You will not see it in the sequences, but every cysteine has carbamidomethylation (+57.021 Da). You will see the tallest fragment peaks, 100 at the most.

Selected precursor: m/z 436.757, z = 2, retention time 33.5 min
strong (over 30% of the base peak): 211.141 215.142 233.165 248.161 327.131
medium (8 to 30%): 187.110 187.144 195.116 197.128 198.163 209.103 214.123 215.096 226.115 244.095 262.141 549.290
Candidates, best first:
1) IPLVSDTK, probability 0.55
2) another sequence or form, probability 0.45
Ion assignments: 211.14 is b2; 248.16 is y2; 549.29 is y5

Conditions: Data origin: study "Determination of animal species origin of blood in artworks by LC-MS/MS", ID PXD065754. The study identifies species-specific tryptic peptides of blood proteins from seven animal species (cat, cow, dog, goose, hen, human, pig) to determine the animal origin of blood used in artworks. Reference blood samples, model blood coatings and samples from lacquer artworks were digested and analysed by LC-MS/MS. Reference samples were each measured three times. enzyme=trypsin. Measurements were performed with timsTOF HT as the instrument.